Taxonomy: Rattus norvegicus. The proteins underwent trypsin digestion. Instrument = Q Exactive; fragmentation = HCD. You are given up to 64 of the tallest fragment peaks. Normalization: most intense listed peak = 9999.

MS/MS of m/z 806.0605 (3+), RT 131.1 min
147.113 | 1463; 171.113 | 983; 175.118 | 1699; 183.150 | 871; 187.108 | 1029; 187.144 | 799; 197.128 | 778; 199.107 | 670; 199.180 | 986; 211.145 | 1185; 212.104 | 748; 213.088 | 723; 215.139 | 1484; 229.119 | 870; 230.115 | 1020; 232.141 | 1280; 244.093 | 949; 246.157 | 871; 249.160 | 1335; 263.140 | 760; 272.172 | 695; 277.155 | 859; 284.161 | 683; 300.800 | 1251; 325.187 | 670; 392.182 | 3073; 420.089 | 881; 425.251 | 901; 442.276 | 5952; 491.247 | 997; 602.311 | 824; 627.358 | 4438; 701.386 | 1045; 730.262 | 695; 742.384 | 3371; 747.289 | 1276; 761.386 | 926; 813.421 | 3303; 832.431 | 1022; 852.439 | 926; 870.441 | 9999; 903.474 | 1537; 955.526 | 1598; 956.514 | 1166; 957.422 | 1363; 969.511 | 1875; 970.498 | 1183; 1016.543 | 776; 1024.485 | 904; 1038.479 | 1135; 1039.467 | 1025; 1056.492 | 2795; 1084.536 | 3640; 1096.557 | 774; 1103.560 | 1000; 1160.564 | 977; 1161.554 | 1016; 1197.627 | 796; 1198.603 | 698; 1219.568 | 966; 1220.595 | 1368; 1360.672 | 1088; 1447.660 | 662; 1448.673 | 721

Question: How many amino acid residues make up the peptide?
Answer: Number of residues: 24.

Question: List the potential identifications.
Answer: {"GAN(deam)SSSQNPLVYLDVGADGQPLGR": "fairly high", "GANSSSQN(deam)PLVYLDVGADGQPLGR": "very low"}
Too few site-determining ions to place the modification firmly.

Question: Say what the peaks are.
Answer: y1+ +R at 175.118 | y2+ +G at 232.141 | y4+ +PL at 442.276 | y6+ +GQ at 627.358 | y7+ +D at 742.384 | y8+ +A at 813.421 | y9+ +G at 870.441 | y10+ +V at 969.511 | y11+ +D at 1084.536 | y12+ +L at 1197.627 | y13+ +Y at 1360.672 | b3+ +GAN(deam) at 244.093 | b8+ at 747.289 | b10+ +PL at 957.422 | b11+ +V at 1056.492 | b12+ +Y at 1219.568 | b14+ +LD at 1447.660 | y4-NH3+ at 425.251 | y5-NH3++ at 277.155 | y9-H2O+ at 852.439 | b8-NH3+ at 730.262 | b11-H2O+ at 1038.479 | b11-NH3+ at 1039.467 | internal LG at 171.113 | internal PL-CO at 183.150 | internal PL at 211.145 | internal NP at 212.104 | internal LD at 229.119 | internal VY at 263.140 | internal NPL at 325.187 | internal YLD at 392.182 | internal VYLD at 491.247 | internal PLVYLD at 701.386 | b14+ iso1 at 1448.673

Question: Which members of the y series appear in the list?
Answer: y1, y2, y4, y6, y7, y8, y9, y10, y11, y12 and y13.

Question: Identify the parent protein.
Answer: Peptidyl-prolyl cis-trans isomerase F, mitochondrial (Ppif, P29117), residues 37 to 60.

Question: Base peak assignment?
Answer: The identity of the m/z 870.441 peak is y9+: the last 9 residues (GADGQPLGR), charge 1+.

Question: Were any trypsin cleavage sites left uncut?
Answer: Zero missed sites.